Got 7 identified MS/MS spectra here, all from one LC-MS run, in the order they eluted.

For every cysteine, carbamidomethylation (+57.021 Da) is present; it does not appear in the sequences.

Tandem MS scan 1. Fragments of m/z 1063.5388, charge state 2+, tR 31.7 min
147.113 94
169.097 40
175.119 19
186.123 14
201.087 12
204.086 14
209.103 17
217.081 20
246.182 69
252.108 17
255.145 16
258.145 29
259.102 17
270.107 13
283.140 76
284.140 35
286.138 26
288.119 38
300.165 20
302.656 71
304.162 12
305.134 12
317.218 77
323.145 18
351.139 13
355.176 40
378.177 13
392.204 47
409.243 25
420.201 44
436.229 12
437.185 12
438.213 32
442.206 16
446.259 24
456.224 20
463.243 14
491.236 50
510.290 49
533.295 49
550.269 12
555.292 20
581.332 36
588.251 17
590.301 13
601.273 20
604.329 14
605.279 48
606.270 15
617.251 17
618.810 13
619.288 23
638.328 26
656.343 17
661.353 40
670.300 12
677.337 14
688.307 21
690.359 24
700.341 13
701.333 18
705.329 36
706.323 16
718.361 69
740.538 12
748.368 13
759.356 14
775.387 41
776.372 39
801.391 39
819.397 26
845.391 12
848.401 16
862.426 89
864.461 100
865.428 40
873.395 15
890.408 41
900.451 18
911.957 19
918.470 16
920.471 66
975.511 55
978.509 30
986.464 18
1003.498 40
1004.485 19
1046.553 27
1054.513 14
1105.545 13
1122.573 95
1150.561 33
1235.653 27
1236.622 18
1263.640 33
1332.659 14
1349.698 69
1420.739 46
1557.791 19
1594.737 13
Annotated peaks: 1122.573 is y11 | 147.113 is y1 | 862.426 is y9 | 317.218 is y3 | 283.140 is int(PAN) | 246.182 is y2 | 1349.698 is y13 | 920.471 is y18^2 | 975.511 is y10 | 491.236 is int(PANHA) | 533.295 is y5 | 605.279 is int(PANHAN) | 1420.739 is y14 | 420.201 is int(PANH) | 890.408 is b9 | 775.387 is y8 | 169.097 is int(PA) | 1003.498 is b10 | 661.353 is y7 | 776.372 is b8 | 288.119 is int(ASE) | 705.329 is b7 | 1150.561 is b11 | 1263.640 is b12 | 258.145 is a3 | 1235.653 is y12 | 286.138 is b3 | 446.259 is y4 | 688.307 is b7-NH3 | 217.081 is int(SE) | 1557.791 is y15 | 911.957 is y18-NH3^2 | 323.145 is int(ANH) | 986.464 is b10-NH3 | 209.103 is int(HA) | 252.108 is int(NH) | 259.102 is int(SNG) | 873.395 is b9-NH3 | 677.337 is a7 | 1054.513 is precursor-NH3^2 | 1332.659 is b13-H2O | 604.329 is y6 | 748.368 is a8 | 270.107 is int(ASE-H2O) | 1105.545 is y11-NH3 | 201.087 is int(EA) | 550.269 is b6-H2O | 436.229 is int(HANI) | 845.391 is y9-NH3 | 437.185 is int(NHAN)
Interpretation: DGIPANHANIFLSNGASEAVK via the M+1 peak (0.99)
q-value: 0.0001

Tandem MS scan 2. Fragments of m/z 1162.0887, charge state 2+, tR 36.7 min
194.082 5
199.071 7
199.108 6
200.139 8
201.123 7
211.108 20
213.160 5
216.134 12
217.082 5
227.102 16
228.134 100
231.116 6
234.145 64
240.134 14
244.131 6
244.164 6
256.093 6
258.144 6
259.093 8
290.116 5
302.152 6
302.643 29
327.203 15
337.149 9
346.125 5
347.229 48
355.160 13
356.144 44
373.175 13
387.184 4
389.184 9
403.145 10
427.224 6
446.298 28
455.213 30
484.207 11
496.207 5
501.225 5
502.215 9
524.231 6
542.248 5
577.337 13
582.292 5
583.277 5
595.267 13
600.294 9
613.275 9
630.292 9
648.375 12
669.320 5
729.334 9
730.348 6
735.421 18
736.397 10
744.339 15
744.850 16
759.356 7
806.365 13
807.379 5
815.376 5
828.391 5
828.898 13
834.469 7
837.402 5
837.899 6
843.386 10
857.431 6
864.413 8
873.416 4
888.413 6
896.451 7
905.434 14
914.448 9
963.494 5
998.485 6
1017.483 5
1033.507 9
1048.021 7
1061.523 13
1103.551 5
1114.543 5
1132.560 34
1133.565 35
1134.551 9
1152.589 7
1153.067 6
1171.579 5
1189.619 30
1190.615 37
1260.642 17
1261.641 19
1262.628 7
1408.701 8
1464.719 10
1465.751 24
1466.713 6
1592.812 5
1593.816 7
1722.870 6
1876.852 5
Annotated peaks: 228.134 is b2 | 234.145 is y2 | 347.229 is y3 | 356.144 is int(PEE) | 1190.615 is y11 isotope | 1133.565 is b11 isotope | 1132.560 is b11 | 1189.619 is y11 | 455.213 is int(PEEV) | 446.298 is y4 | 211.108 is b2-NH3 | 1261.641 is y12 isotope | 735.421 is y7 | 1260.642 is y12 | 227.102 is int(PE) | 327.203 is b3 | 240.134 is int(EK-H2O) | 828.898 is b16-NH3^2 | 1061.523 is b10 | 577.337 is y5 | 216.134 is y2-H2O | 648.375 is y6 | 403.145 is int(GSEE) | 1464.719 is y14 | 914.448 is b9 | 389.184 is int(VSAM) | 600.294 is b6 | 729.334 is b7 | 259.093 is int(EE) | 864.413 is b17-NH3^2 | 200.139 is a2 | 1593.816 is y15 isotope | 201.123 is int(LS) | 834.469 is y8 | 1152.589 is precursor-NH3^2 | 199.071 is int(SE-H2O) | 896.451 is b9-H2O | 199.108 is int(PE-CO) | 258.144 is int(EK) | 302.152 is int(AMV) | 231.116 is int(MV) | 857.431 is b8 | 837.899 is b16^2 isotope | 244.131 is int(VGS) | 1114.543 is b11-H2O | 217.082 is int(SE) | 290.116 is int(SAM) | 828.391 is b16-H2O^2 | 542.248 is int(PEEVS) | 346.125 is int(SEE) | 582.292 is b6-H2O | 213.160 is int(VL) | 837.402 is b16^2 | 1592.812 is y15 | 583.277 is b6-NH3 | 387.184 is int(EEK)
Interpretation: VQVGSEEKGFAPEEVSAMVLSK via the M+2 peak (0.99)
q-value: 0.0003

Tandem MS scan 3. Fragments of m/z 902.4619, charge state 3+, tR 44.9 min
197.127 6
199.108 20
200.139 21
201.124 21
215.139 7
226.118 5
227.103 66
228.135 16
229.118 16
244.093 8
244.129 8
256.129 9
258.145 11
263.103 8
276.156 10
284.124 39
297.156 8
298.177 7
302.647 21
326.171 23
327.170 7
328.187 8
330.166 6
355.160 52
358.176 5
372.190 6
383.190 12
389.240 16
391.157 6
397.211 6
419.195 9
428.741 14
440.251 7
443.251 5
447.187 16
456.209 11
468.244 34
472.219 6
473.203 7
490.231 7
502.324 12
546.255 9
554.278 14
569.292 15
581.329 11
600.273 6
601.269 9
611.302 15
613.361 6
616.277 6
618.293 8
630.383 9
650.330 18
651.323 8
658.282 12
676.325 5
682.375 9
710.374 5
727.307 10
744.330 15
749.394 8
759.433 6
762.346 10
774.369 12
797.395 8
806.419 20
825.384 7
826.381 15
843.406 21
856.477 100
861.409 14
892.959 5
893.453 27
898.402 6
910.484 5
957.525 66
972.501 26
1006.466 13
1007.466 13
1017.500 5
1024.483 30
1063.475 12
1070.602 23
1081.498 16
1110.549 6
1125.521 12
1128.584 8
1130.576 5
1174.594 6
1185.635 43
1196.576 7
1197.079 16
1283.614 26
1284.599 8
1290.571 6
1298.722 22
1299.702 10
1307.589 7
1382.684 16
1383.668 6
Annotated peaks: 856.477 is y7 | 227.103 is int(PE) | 957.525 is y8 | 355.160 is int(PEQ) | 1185.635 is y10 | 284.124 is int(GPE) | 468.244 is int(PEQI) | 1024.483 is b9 | 1070.602 is y9 | 326.171 is int(PEV) | 1298.722 is y11 | 201.124 is int(EV-CO) | 200.139 is a2 | 843.406 is b8-H2O | 199.108 is int(TP) | 228.135 is b2 | 229.118 is int(EV) | 389.240 is y3 | 447.187 is int(YGPE) | 1081.498 is b10 | 744.330 is b7-H2O | 861.409 is b8 | 428.741 is y7^2 | 1007.466 is b9-H2O isotope | 1006.466 is b9-H2O | 502.324 is y4 | 658.282 is b6-NH3 | 383.190 is int(GPEV) | 1063.475 is b10-H2O | 456.209 is int(TPEQ) | 581.329 is int(PEQII) | 258.145 is y2-H2O | 762.346 is b7 | 276.156 is y2 | 630.383 is y5 | 601.269 is b5-NH3 | 244.093 is int(DQ) | 244.129 is int(GSV) | 328.187 is int(VLD) | 263.103 is int(FD) | 618.293 is b5 | 473.203 is b4-NH3 | 1307.589 is b12 | 215.139 is int(IT) | 490.231 is b4 | 472.219 is b4-H2O | 759.433 is y6 | 600.273 is b5-H2O | 330.166 is int(DIT) | 1290.571 is b12-NH3 | 372.190 is int(QGSV) | 613.361 is y5-NH3 | 197.127 is int(IT-H2O) | 443.251 is int(LDIT) | 226.118 is int(GSV-H2O) | 710.374 is int(PEQIIE) | 358.176 is b3-NH3
Interpretation: QVFDQGSVYGPEVLDITPEQIIEK via the M+1 peak (0.99)
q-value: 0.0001

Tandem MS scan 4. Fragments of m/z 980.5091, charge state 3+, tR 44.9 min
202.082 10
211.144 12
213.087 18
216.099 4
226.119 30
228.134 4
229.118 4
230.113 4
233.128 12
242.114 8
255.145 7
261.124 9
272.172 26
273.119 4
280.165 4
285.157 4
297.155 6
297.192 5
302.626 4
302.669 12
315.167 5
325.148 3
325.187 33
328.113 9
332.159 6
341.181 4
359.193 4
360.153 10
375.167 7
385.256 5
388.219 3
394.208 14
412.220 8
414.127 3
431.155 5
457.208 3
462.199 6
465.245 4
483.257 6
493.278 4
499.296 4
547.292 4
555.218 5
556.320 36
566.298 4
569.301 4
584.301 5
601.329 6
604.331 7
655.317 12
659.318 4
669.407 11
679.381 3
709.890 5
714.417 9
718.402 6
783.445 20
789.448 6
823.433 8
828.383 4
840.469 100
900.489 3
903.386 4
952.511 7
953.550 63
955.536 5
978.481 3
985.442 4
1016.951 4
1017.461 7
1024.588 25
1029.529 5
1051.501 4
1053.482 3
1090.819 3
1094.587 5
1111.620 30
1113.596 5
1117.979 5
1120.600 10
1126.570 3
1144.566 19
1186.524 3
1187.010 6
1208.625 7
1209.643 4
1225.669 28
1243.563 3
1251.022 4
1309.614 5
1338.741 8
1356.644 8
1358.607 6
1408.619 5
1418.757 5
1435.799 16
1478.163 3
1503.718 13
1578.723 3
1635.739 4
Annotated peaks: 840.469 is y8 | 953.550 is y9 | 556.320 is y5 | 325.187 is int(PLN) | 1111.620 is y11 | 1225.669 is y12 | 272.172 is y2 | 1024.588 is y10 | 783.445 is y7 | 1144.566 is b10 | 213.087 is int(DP) | 1435.799 is y14 | 1503.718 is b13 | 211.144 is int(PL) | 669.407 is y6 | 202.082 is int(NS) | 360.153 is int(PDF) | 714.417 is b7 | 328.113 is int(DPD) | 1338.741 is y13 | 1356.644 is b12 | 412.220 is y8-NH3^2 | 823.433 is y8-NH3 | 604.331 is y12-H2O^2 | 255.145 is y2-NH3 | 1208.625 is y12-NH3 | 297.155 is int(NSL-H2O) | 483.257 is int(PLNSA) | 718.402 is y14^2 | 601.329 is b6 | 431.155 is int(WED) | 315.167 is int(NSL) | 709.890 is y14-NH3^2 | 584.301 is b6-NH3 | 1094.587 is y11-NH3 | 1418.757 is y14-NH3 | 1029.529 is b9 | 385.256 is y3 | 285.157 is int(IGN) | 273.119 is int(GTN) | 499.296 is y4 | 228.134 is int(LN) | 216.099 is int(TN) | 457.208 is int(PDFP) | 900.489 is b8
Interpretation: LKGTNSLWEDPDFPLNSAIGNIGNLPR via the M+1 peak (0.99)
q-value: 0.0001

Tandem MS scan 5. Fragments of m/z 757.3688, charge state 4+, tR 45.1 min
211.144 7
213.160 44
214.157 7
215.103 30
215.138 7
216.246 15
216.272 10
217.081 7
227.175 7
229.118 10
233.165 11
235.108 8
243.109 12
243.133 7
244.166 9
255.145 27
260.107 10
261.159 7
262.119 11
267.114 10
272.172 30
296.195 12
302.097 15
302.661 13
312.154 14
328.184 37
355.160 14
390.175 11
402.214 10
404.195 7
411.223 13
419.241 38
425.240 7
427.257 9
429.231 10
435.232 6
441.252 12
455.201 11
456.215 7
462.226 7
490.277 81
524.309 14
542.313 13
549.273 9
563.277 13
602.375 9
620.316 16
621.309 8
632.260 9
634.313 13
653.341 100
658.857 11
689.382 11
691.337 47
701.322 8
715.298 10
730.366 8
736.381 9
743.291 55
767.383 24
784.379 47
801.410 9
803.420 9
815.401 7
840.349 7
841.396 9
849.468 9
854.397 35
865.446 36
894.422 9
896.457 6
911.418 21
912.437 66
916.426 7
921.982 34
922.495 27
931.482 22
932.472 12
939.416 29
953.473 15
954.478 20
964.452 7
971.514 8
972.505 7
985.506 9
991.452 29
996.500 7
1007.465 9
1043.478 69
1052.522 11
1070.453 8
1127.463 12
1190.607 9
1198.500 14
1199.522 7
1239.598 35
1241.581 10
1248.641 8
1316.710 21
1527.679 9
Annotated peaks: 653.341 is y5 | 490.277 is y4 | 1043.478 is y9 | 912.437 is y8 | 743.291 is int(PGYHCQ) | 784.379 is y6 | 213.160 is b2 | 419.241 is y3 | 1239.598 is y11 | 272.172 is y2 | 991.452 is y17^2 | 255.145 is y2-NH3 | 931.482 is b8 | 620.316 is y11^2 | 524.309 is b5-H2O | 411.223 is b4-H2O | 542.313 is b5 | 455.201 is int(PGYH) | 689.382 is b6 | 390.175 is int(FNQ) | 402.214 is y3-NH3 | 260.107 is int(MGA) | 429.231 is b4 | 1527.679 is y13 | 803.420 is b7
Interpretation: LVESLFNQLPGYHCQPVMGAMYAFPR via the M+1 peak (0.95)
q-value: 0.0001

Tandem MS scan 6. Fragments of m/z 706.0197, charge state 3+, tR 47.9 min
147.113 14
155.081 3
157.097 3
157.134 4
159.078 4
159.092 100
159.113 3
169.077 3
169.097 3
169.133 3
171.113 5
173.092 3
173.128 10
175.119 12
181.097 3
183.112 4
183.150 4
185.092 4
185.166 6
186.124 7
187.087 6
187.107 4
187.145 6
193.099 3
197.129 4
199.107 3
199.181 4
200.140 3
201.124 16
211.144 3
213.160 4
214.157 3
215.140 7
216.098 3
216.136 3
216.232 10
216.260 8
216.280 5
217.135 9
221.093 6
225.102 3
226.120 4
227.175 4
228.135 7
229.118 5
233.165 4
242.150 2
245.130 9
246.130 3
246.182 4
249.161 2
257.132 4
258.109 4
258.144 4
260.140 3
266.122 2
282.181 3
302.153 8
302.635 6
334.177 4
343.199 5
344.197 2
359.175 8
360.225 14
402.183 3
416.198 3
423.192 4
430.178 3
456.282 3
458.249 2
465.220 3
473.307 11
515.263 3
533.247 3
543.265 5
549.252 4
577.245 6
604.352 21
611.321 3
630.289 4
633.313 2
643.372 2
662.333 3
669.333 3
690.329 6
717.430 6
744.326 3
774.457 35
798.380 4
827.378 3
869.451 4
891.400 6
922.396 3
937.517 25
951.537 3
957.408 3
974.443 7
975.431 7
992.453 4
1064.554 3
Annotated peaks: 159.092 is immonium W | 774.457 is y7 | 937.517 is y8 | 604.352 is y5 | 201.124 is int(LS) | 147.113 is y1 | 360.225 is y3 | 473.307 is y4 | 173.128 is int(LS-CO) | 217.135 is a2 | 245.130 is b2 | 302.153 is int(GIM) | 359.175 is int(MLN) | 228.135 is int(LN) | 975.431 is b9-NH3 | 974.443 is b9-H2O | 690.329 is b6 | 891.400 is b8 | 717.430 is y6 | 577.245 is b5 | 221.093 is int(YG) | 171.113 is int(GI) | 343.199 is y3-NH3 | 992.453 is b9 | 630.289 is int(PTACLS) | 183.112 is int(LS-H2O) | 246.182 is y2 | 549.252 is a5 | 334.177 is int(YGI) | 456.282 is y4-NH3 | 465.220 is int(YGIM) | 173.092 is int(TA) | 430.178 is int(PTAC) | 199.107 is int(PT) | 155.081 is int(TA-H2O) | 200.140 is int(LN-CO) | 181.097 is int(PT-H2O) | 662.333 is a6 | 216.098 is int(NT) | 193.099 is int(YG-CO)
Interpretation: FPTACLSNTWYGIMLNVK via the M+1 peak (0.99)
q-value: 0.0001

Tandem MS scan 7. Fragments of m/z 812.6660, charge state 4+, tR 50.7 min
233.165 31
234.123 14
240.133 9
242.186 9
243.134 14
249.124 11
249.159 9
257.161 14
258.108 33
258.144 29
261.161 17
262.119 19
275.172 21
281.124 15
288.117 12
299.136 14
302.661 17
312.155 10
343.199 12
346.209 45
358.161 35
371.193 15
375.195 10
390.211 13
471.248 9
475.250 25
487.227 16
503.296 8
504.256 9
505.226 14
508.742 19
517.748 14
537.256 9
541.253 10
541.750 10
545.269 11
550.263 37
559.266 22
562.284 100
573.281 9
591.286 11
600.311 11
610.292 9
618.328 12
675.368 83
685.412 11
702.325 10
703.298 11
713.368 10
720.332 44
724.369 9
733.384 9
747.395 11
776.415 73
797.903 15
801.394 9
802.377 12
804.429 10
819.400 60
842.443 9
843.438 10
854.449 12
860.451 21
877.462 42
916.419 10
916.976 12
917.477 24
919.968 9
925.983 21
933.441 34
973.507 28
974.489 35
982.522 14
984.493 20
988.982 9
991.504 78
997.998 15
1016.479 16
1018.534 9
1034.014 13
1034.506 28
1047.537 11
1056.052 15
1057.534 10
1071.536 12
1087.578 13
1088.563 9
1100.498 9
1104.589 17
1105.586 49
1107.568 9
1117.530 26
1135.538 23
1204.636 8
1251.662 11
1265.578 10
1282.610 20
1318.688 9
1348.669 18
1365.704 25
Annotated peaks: 562.284 is y5 | 675.368 is y6 | 991.504 is y9 | 776.415 is y7 | 819.400 is b7 | 1105.586 is y10 isotope | 346.209 is y3 | 720.332 is b6 | 877.462 is y8 | 358.161 is int(IED) | 974.489 is y9-NH3 | 933.441 is b8 | 233.165 is int(FI-CO) | 258.144 is y2-NH3 | 1117.530 is b10-H2O | 1365.704 is y12 | 475.250 is y4 | 917.477 is y16-H2O^2 isotope | 1135.538 is b10 | 559.266 is b10-H2O^2 | 925.983 is y16^2 | 275.172 is y2 | 1282.610 is b11 | 262.119 is int(NF) | 508.742 is b9-H2O^2 | 1348.669 is y12-NH3 | 1104.589 is y10 | 261.161 is int(FI) | 1016.479 is b9-H2O | 487.227 is b4-NH3 | 1056.052 is y18^2 | 997.998 is b17^2 | 243.134 is int(IE) | 517.748 is b9^2 | 257.161 is y2-H2O | 982.522 is y17^2 | 505.226 is int(FIED) | 234.123 is int(NF-CO) | 390.211 is b3 | 1071.536 is b18^2 | 802.377 is b7-NH3 | 916.976 is y16-H2O^2 | 288.117 is int(SEA) | 747.395 is y13^2 | 1251.662 is y11 | 703.298 is b6-NH3 | 591.286 is b5 | 1047.537 is y18-NH3^2 | 249.124 is int(TF) | 702.325 is b6-H2O | 1265.578 is b11-NH3 | 916.419 is b8-NH3 | 504.256 is b4 | 242.186 is int(LK) | 573.281 is b5-H2O | 801.394 is b7-H2O | 988.982 is b17-H2O^2 | 471.248 is int(IEDL) | 503.296 is int(LKNF)
Interpretation: KNFNSEVNTTFIEDLKNFLNTTLSEAQK via the M+2 peak (0.99)
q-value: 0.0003

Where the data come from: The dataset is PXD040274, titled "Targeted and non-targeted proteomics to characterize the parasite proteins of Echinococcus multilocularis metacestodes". The biological source of the sample is Echinococcus multilocularis. Sample details: material: metacestode vesicle tissue; method: nanoLC C18, Q Exactive, data-dependent label-free. Enzyme: trypsin. Fragmentation mode: HCD.